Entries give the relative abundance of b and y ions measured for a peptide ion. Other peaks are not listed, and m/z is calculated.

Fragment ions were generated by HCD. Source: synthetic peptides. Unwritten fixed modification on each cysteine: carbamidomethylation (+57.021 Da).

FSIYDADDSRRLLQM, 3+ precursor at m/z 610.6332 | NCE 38
mz 150.0583 intens 6 y1
mz 235.1077 intens 21 b2
mz 278.1169 intens 5 y2
mz 408.7473 intens 1 y6²⁺
mz 452.2633 intens 61 y7²⁺
mz 509.7768 intens 41 y8²⁺
mz 567.2902 intens 4 y9²⁺
mz 602.8088 intens 87 y10²⁺
mz 660.3223 intens 35 y11²⁺
mz 741.8539 intens 100 y12²⁺
mz 776.8914 intens 7 b13²⁺
mz 798.3959 intens 62 y13²⁺
mz 841.9120 intens 67 y14²⁺
mz 903.5193 intens 2 y7

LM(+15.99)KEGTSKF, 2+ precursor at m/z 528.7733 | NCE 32
mz 166.0863 intens 16 y1
mz 261.1267 intens 22 b2
mz 294.1812 intens 16 y2
mz 381.2133 intens 9 y3
mz 398.7136 intens 9 y7²⁺
mz 446.2339 intens 27 b8²⁺
mz 472.2313 intens 33 y8²⁺
mz 518.2643 intens 5 b4
mz 539.2824 intens 23 y5
mz 668.3250 intens 31 y6
mz 676.3334 intens 5 b6
mz 763.3655 intens 9 b7
mz 796.4199 intens 100 y7
mz 943.4553 intens 15 y8

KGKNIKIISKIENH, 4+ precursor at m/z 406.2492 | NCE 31
mz 156.0768 intens 100 y1
mz 186.1237 intens 24 b2
mz 256.6268 intens 24 y4²⁺
mz 270.1197 intens 49 y2
mz 314.2187 intens 7 b3
mz 320.6743 intens 10 y5²⁺
mz 335.2239 intens 10 b6²⁺
mz 361.2170 intens 5 y9³⁺
mz 364.1903 intens 27 y6²⁺
mz 391.7660 intens 12 b7²⁺
mz 399.1623 intens 81 y3
mz 420.7323 intens 34 y7²⁺
mz 428.2616 intens 5 b4
mz 448.3080 intens 7 b8²⁺
mz 477.2744 intens 41 y8²⁺
mz 479.6243 intens 5 y12³⁺
mz 491.8240 intens 20 b9²⁺
mz 498.6315 intens 66 y13³⁺
mz 512.2463 intens 76 y4
mz 541.3456 intens 37 b5
mz 555.8715 intens 12 b10²⁺
mz 597.8639 intens 5 y10²⁺
mz 640.3413 intens 15 y5
mz 654.8853 intens 15 y11²⁺
mz 669.4406 intens 7 b6
mz 727.3734 intens 44 y6
mz 782.5247 intens 5 b7
mz 840.4574 intens 15 y7
mz 895.6088 intens 2 b8
mz 953.5414 intens 5 y8
mz 982.6407 intens 5 b9

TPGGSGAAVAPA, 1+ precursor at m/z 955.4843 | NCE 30
mz 187.1077 intens 14 y2
mz 400.1827 intens 12 b5
mz 528.2413 intens 38 b7
mz 599.2784 intens 98 b8
mz 698.3468 intens 100 b9
mz 769.3839 intens 94 b10

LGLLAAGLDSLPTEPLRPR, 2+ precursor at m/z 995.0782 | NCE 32
mz 171.1128 intens 4 b2
mz 175.1190 intens 8 y1
mz 272.1717 intens 27 y2
mz 284.1969 intens 35 b3
mz 397.2809 intens 6 b4
mz 428.2728 intens 4 y3
mz 468.3181 intens 12 b5
mz 539.3552 intens 9 b6
mz 539.8220 intens 3 y9²⁺
mz 583.3380 intens 100 y10²⁺
mz 596.3766 intens 13 b7
mz 638.4097 intens 52 y5
mz 640.8515 intens 6 y11²⁺
mz 697.3936 intens 2 y12²⁺
mz 709.4607 intens 5 b8
mz 725.9042 intens 8 y13²⁺
mz 761.4229 intens 7 y14²⁺
mz 767.4523 intens 3 y6
mz 796.9414 intens 10 y15²⁺
mz 824.4876 intens 22 b9
mz 853.4834 intens 9 y16²⁺
mz 868.4999 intens 2 y7
mz 910.0255 intens 3 y17²⁺
mz 911.5197 intens 5 b10
mz 938.5362 intens 5 y18²⁺
mz 965.5527 intens 28 y8
mz 1024.6038 intens 4 b11
mz 1078.6367 intens 5 y9
mz 1165.6688 intens 44 y10
mz 1280.6957 intens 5 y11
mz 1351.7467 intens 3 b14
mz 1393.7798 intens 2 y12
mz 1450.8013 intens 7 y13
mz 1521.8384 intens 6 y14
mz 1592.8755 intens 3 y15
mz 1717.9847 intens 5 b17

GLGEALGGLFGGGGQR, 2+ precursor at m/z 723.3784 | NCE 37
mz 171.1128 intens 15 b2
mz 175.1190 intens 9 y1
mz 228.1343 intens 17 b3
mz 357.1768 intens 4 b4
mz 360.1990 intens 1 y3
mz 417.2205 intens 3 y4
mz 428.2140 intens 6 b5
mz 474.2419 intens 6 y5
mz 531.2634 intens 24 y6
mz 678.3318 intens 33 y7
mz 791.4158 intens 9 y8
mz 848.4373 intens 26 y9
mz 905.4588 intens 100 y10
mz 1018.5428 intens 34 y11
mz 1089.5800 intens 22 y12
mz 1218.6226 intens 2 y13
mz 1275.6440 intens 5 y14